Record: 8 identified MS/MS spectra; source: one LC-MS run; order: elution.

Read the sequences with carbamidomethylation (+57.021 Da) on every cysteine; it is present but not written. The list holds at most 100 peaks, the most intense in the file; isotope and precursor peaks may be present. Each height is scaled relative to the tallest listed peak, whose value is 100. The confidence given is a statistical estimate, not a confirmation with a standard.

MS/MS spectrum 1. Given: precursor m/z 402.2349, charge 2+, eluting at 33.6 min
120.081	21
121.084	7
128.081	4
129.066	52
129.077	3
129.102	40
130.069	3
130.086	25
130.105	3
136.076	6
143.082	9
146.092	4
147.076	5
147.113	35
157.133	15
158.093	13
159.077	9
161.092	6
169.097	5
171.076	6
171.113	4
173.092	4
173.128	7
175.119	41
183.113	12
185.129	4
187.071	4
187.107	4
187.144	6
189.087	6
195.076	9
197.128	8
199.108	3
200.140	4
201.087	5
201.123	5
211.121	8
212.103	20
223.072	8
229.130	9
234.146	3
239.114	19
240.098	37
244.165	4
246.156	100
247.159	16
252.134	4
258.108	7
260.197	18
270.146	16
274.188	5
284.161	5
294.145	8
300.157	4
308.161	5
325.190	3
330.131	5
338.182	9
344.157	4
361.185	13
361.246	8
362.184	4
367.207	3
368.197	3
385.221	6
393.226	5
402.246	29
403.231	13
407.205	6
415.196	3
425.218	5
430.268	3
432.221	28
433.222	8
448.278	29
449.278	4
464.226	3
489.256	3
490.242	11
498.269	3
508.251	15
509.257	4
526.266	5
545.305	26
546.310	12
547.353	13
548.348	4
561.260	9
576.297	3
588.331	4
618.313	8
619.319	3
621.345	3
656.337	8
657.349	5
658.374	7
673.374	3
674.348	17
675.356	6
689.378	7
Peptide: QQVSTLK - confident, 99%
Precursor error: +0.5 ppm | Share of listed intensity explained: 25% | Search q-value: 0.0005 | Protein: General vesicular transport factor p115 (USO1, O60763) | Precursor neutral mass: 802.455 Da | Order not shown by the fragments: Q1-V3
Matched peaks: 147.113 = y(1) | 260.197 = y(2) | 361.246 = y(3) | 448.278 = y(4) | 129.102 = y(1)-H2O | 130.086 = y(1)-NH3 | 430.268 = y(4)-H2O | 658.374 = y(6)-NH3 | 239.114 = b(2)-H2O | 240.098 = b(2)-NH3 | 338.182 = b(3)-H2O | 425.218 = b(4)-H2O | 526.266 = b(5)-H2O | 229.130 = a(2) | 393.226 = prec-H2O++ | 130.105 = y(1)-H2O M+1 | 449.278 = y(4) M+1

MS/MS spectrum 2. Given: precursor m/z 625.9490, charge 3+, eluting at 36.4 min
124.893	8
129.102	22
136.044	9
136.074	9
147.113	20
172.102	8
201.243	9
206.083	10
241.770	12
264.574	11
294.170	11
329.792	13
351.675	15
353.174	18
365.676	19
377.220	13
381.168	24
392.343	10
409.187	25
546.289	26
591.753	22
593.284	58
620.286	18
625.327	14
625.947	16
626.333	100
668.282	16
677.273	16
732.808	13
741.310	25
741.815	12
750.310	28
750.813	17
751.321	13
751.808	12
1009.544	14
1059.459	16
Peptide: HRPSDHSYSDSTEMVK - fairly confident, 90%
Precursor error: +1.8 ppm | Share of listed intensity explained: 49% | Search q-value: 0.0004 | Protein: Inhibitor of nuclear factor kappa-B kinase subunit alpha (CHUK, O15111) | Precursor neutral mass: 1874.825 Da | Order not shown by the fragments: H1-R2, P3-D5, Y8-D10, S11-E13, M14-V15
Matched peaks: 147.113 = y(1) | 377.220 = y(3) | 1059.459 = y(9) | 294.170 = b(2) | 593.284 = b(5) | 365.676 = b(6)++ | 409.187 = b(7)++ | 591.753 = b(10)++ | 750.310 = b(13)++ | 129.102 = y(1)-H2O | 677.273 = b(12)-NH3++ | 741.310 = b(13)-H2O++ | 625.947 = prec+++ | 136.074 = immonium Y | 741.815 = b(13)-H2O++ M+1 | 750.813 = b(13)++ M+1 | 751.321 = b(13)++ M+2

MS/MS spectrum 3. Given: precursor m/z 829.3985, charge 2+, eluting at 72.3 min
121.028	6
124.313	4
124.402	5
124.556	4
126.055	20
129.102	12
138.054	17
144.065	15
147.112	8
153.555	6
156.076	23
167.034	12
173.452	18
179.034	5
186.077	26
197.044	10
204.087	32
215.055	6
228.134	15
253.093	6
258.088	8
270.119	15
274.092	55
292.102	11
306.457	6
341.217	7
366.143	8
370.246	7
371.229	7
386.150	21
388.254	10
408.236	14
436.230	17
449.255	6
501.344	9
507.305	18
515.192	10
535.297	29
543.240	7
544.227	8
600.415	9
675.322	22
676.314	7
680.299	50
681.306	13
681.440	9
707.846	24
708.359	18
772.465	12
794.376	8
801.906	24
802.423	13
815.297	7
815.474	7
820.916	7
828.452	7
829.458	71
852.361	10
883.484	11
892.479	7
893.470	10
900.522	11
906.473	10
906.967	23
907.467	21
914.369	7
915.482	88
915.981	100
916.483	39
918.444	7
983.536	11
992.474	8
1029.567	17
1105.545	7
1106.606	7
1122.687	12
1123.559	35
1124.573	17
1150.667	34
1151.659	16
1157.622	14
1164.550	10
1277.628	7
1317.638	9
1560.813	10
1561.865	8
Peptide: ENPCQEQGDVIQIK - fairly confident, 90%
Precursor error: +2.8 ppm | Share of listed intensity explained: 11% | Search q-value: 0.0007 | Protein: Negative elongation factor A (NELFA, Q9H3P2) | Precursor neutral mass: 1656.782 Da | Order not shown by the fragments: E1-N2, G8-D9, Q12-I13
Matched peaks: 147.112 = y(1) | 388.254 = y(3) | 501.344 = y(4) | 600.415 = y(5) | 772.465 = y(7) | 900.522 = y(8) | 1029.567 = y(9) | 1157.622 = y(10) | 1317.638 = y(11) | 707.846 = y(12)++ | 129.102 = y(1)-H2O | 370.246 = y(3)-H2O | 371.229 = y(3)-NH3 | 883.484 = y(8)-NH3

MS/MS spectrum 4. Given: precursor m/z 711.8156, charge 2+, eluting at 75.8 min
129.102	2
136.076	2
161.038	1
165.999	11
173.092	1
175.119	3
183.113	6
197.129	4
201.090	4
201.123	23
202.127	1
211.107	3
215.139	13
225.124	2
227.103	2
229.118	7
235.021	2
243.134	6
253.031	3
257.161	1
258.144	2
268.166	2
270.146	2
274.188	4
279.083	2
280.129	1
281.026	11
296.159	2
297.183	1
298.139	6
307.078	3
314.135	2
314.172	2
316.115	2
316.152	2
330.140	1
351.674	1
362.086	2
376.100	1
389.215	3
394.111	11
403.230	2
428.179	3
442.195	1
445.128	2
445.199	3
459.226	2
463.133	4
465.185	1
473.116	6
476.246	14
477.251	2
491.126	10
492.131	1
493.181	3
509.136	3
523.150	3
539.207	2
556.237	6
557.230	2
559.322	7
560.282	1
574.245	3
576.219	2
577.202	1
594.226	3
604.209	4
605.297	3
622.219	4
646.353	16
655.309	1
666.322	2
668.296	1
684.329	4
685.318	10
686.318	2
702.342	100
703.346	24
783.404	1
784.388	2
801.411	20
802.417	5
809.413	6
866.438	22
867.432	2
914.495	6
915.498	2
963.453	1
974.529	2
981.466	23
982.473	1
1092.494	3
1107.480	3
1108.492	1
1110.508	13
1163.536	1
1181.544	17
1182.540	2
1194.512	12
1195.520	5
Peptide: VESEESGDEEGKK - fairly confident, 90%
Precursor error: +0.6 ppm | Share of listed intensity explained: 12% | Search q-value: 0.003 | Protein: Protein phosphatase 1 regulatory subunit 7 (PPP1R7, Q15435) | Precursor neutral mass: 1421.617 Da | Order not shown by the fragments: V1-E2, S6-K13
Matched peaks: 1107.480 = y(10) | 1194.512 = y(11) | 229.118 = b(2) | 316.152 = b(3) | 445.199 = b(4) | 574.245 = b(5) | 129.102 = y(1)-H2O | 211.107 = b(2)-H2O | 298.139 = b(3)-H2O | 201.123 = a(2) | 202.127 = a(2) M+1 | 1108.492 = y(10) M+1 | 1195.520 = y(11) M+1
Looks chimeric with: ELAEDGYSGVEVR [z=2] - 175.119 = y(1) | 243.134 = b(2) | 274.188 = y(2) | 314.172 = b(3) | 403.230 = y(3) | 559.322 = y(5) | 646.353 = y(6) | 809.413 = y(7) | 866.438 = y(8) | 981.466 = y(9) | 1110.508 = y(10) | 1181.544 = y(11)

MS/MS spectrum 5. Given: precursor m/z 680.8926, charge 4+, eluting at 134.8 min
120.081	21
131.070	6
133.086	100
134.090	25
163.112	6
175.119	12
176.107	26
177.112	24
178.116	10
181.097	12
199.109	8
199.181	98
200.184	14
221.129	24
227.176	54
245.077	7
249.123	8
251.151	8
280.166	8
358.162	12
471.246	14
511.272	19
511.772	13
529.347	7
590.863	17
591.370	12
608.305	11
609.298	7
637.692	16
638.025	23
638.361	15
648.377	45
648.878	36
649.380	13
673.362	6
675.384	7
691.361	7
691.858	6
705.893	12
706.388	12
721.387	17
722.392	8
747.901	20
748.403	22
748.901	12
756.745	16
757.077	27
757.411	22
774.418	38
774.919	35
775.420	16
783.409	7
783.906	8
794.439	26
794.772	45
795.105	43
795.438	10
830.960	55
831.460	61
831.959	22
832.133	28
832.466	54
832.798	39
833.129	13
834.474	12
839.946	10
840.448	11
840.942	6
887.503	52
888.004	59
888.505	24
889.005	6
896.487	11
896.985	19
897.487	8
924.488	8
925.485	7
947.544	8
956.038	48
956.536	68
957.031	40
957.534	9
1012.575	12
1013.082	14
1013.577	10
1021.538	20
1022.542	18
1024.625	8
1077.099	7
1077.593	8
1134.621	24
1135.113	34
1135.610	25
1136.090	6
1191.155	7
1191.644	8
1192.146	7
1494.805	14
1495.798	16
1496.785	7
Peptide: LIILDEIHLLHDDRGPVLEALVAR - confident, 99%
Precursor error: +1.0 ppm | Share of listed intensity explained: 69% | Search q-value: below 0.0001 | Protein: U5 small nuclear ribonucleoprotein 200 kDa helicase (SNRNP200, O75643) | Precursor neutral mass: 2719.541 Da | Order not shown by the fragments: G15-E19, A20-A23
Matched peaks: 175.119 = y(1) | 529.347 = y(5) | 1024.625 = y(10) | 590.863 = y(11)++ | 648.377 = y(12)++ | 705.893 = y(13)++ | 774.418 = y(14)++ | 830.960 = y(15)++ | 887.503 = y(16)++ | 956.038 = y(17)++ | 637.692 = y(17)+++ | 1012.575 = y(18)++ | 675.384 = y(18)+++ | 1077.099 = y(19)++ | 1134.621 = y(20)++ | 756.745 = y(20)+++ | 1191.155 = y(21)++ | 794.439 = y(21)+++ | 832.133 = y(22)+++ | 227.176 = b(2) | 199.181 = a(2) | 245.077 = int(DE) | 251.151 = int(IH) | 358.162 = int(LDE) | 471.246 = int(ILDE) | 200.184 = a(2) M+1 | 591.370 = y(11)++ M+1 | 638.025 = y(17)+++ M+1 | 638.361 = y(17)+++ M+2 | 648.878 = y(12)++ M+1 | 649.380 = y(12)++ M+2 | 706.388 = y(13)++ M+1 | 757.077 = y(20)+++ M+1 | 757.411 = y(20)+++ M+2 | 774.919 = y(14)++ M+1 | 775.420 = y(14)++ M+2 | 794.772 = y(21)+++ M+1 | 795.105 = y(21)+++ M+2 | 795.438 = y(21)+++ M+3 | 831.460 = y(15)++ M+1 | 831.959 = y(15)++ M+2 | 832.466 = y(22)+++ M+1 | 832.798 = y(22)+++ M+2 | 833.129 = y(22)+++ M+3 | 888.004 = y(16)++ M+1 | 888.505 = y(16)++ M+2 | 889.005 = y(16)++ M+3 | 956.536 = y(17)++ M+1 | 957.031 = y(17)++ M+2 | 957.534 = y(17)++ M+3 | 1013.082 = y(18)++ M+1 | 1013.577 = y(18)++ M+2 | 1077.593 = y(19)++ M+1 | 1135.113 = y(20)++ M+1 | 1135.610 = y(20)++ M+2

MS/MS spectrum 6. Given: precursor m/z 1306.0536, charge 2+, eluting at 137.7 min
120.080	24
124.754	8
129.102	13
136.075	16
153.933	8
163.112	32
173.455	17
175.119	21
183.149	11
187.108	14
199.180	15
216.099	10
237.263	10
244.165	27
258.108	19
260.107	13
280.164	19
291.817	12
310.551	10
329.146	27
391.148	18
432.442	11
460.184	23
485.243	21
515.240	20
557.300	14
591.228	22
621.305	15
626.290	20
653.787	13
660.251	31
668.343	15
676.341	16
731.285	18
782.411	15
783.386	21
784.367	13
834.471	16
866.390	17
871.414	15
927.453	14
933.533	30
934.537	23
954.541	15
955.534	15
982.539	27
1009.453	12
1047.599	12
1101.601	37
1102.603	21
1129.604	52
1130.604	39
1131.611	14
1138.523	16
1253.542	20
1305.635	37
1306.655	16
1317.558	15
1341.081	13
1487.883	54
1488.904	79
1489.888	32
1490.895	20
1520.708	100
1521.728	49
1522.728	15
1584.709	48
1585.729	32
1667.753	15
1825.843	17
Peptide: MMQEAMSAFPGIDEAMSYAEVM[Oxidation]R - fairly confident, 90%
Precursor error: -0.2 ppm | Share of listed intensity explained: 23% | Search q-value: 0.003 | Protein: ATPase GET3 (GET3, O43681) | Precursor neutral mass: 2610.093 Da | Order not shown by the fragments: M1-Q3, E4-A5, M6-A8, P10-I12, D13-M16, A19-M22
Matched peaks: 175.119 = y(1) | 621.305 = y(5) | 784.367 = y(6) | 871.414 = y(7) | 1317.558 = y(11) | 1584.709 = y(14) | 866.390 = y(15)++ | 391.148 = b(3) | 591.228 = b(5) | 1138.523 = y(10)-CH4SO | 1520.708 = y(14)-CH4SO | 1825.843 = y(17)-CH4SO | 120.080 = immonium F | 136.075 = immonium Y

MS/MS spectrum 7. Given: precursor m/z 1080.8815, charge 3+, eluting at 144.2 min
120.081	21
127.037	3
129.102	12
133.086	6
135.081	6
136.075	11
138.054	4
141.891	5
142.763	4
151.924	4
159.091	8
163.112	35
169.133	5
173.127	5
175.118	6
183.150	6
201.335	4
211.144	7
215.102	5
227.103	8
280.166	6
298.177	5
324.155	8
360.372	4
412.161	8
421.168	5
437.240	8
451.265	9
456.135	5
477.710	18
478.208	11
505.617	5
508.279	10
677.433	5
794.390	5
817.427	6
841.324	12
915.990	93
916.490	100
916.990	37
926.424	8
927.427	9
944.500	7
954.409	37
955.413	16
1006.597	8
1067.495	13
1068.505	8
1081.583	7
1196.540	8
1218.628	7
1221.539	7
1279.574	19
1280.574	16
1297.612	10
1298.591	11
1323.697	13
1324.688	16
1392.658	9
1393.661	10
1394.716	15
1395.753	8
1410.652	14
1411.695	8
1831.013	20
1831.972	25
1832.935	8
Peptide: HLDCNSNLLETIPPELAGMESLELLYLR - fairly confident, 90%
Precursor error: +0.6 ppm | Share of listed intensity explained: 64% | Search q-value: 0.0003 | Protein: Leucine-rich repeat-containing protein 40 (LRRC40, Q9H9A6) | Precursor neutral mass: 3239.623 Da | Order not shown by the fragments: H1-N7, T11-I12, P13-L16, G18-E20, S21-E23, Y26-L27
Matched peaks: 175.118 = y(1) | 451.265 = y(3) | 677.433 = y(5) | 1006.597 = y(8) | 1323.697 = y(11) | 1394.716 = y(12) | 915.990 = y(16)++ | 841.324 = b(7) | 421.168 = b(7)++ | 954.409 = b(8) | 477.710 = b(8)++ | 1067.495 = b(9) | 1196.540 = b(10) | 1410.652 = b(12) | 412.161 = b(7)-H2O++ | 1279.574 = b(11)-H2O | 1392.658 = b(12)-H2O | 1393.661 = b(12)-NH3 | 794.390 = b(14)-NH3++ | 183.150 = int(IP-CO) | 211.144 = int(IP) | 227.103 = int(PE) | 324.155 = int(PPE) | 437.240 = int(IPPE) | 508.279 = int(PPELA) | 136.075 = immonium Y | 478.208 = b(8)++ M+1 | 916.490 = y(16)++ M+1 | 916.990 = y(16)++ M+2 | 955.413 = b(8) M+1 | 1068.505 = b(9) M+1 | 1280.574 = b(11)-H2O M+1

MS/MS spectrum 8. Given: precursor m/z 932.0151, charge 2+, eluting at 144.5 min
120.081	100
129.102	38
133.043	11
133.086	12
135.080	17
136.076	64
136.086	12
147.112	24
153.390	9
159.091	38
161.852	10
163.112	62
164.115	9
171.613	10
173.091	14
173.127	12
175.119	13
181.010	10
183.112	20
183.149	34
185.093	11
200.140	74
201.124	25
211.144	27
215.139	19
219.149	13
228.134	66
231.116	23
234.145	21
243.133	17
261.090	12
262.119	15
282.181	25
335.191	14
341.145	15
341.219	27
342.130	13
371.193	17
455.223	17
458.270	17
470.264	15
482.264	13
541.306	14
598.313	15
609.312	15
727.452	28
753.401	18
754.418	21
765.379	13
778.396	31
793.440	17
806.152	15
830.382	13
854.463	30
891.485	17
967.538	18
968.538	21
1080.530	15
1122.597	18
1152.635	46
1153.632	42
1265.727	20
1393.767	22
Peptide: NILEQINALTGTLFTSK - confident, 99%
Precursor error: +0.4 ppm | Share of listed intensity explained: 44% | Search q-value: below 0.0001 | Protein: Elongation factor-like GTPase 1 (EFL1, Q7Z2Z2) | Precursor neutral mass: 1862.016 Da | Order not shown by the fragments: N1-I2, N7-A8, G11-L13
Matched peaks: 147.112 = y(1) | 234.145 = y(2) | 335.191 = y(3) | 482.264 = y(4) | 753.401 = y(7) | 854.463 = y(8) | 967.538 = y(9) | 1152.635 = y(11) | 1265.727 = y(12) | 1393.767 = y(13) | 228.134 = b(2) | 341.219 = b(3) | 470.264 = b(4) | 598.313 = b(5) | 129.102 = y(1)-H2O | 200.140 = a(2) | 371.193 = int(LEQ) | 120.081 = immonium F | 968.538 = y(9) M+1 | 1153.632 = y(11) M+1

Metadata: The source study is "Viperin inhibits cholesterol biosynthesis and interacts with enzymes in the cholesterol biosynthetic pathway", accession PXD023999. This sample is of Homo sapiens origin. The study asks how the antiviral protein viperin affects cholesterol biosynthesis and which proteins it binds. FLAG-tagged viperin or empty vector was expressed in HEK293T cells, and anti-FLAG immunoprecipitates were analysed by label-free proteomics in triplicate to define the viperin interactome. The sample: strain: HEK293T; material: cells; genotype: 3x-FLAG-viperin overexpression; treatment: anti-FLAG pull-down; extract: anti-FLAG immunoprecipitation. Digest: trypsin. These are HCD spectra acquired on Orbitrap Fusion.